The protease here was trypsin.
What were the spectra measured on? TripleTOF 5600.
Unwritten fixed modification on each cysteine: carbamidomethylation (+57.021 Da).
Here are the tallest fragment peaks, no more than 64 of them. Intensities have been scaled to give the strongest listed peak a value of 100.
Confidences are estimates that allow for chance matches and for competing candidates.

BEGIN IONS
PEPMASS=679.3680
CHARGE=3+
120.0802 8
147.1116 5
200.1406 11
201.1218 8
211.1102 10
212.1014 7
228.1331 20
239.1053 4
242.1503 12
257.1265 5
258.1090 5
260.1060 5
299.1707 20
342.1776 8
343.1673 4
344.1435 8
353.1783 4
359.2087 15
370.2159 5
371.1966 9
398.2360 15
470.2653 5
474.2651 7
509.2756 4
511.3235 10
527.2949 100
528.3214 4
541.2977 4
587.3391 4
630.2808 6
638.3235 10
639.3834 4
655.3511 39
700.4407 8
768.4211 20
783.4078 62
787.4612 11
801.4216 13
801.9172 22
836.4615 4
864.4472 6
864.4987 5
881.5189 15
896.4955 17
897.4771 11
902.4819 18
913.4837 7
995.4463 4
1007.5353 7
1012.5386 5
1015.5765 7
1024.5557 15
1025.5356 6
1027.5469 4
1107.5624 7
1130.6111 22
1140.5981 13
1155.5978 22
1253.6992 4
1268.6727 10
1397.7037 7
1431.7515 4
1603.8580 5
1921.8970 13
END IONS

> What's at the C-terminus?
Arginine, i.e. R.

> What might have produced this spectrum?
NLAVIQEIMQIQQPAPSR
Conf.: secure

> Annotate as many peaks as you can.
{"y5+": 527.2949, "y7+": 783.4078, "y6+": 655.3511, "y10+": 1155.5978, "b2+": 228.1331, "b3+": 299.1707, "b7+": 768.4211, "y8+": 896.4955, "y3+": 359.2087, "b4+": 398.2360, "y9+": 1024.5557, "b8+": 881.5189, "b10+": 1140.5981, "internal IQ": 242.1503, "a2+": 200.1406, "b5+": 511.3235, "y11+": 1268.6727, "b2-NH3+": 211.1102, "y6-NH3+": 638.3235, "y3-NH3+": 342.1776, "y12+": 1397.7037, "y9-NH3+": 1007.5353, "b8-NH3+": 864.4987, "internal MQ": 260.1060, "internal QQ": 257.1265, "internal QE": 258.1090, "b9+": 1012.5386, "y5-H2O+": 509.2756, "b11+": 1253.6992, "b6+": 639.3834, "internal PAPS": 353.1783}

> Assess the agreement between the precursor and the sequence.
The calculated m/z comes out at 679.3701, for an error of -3.1 ppm.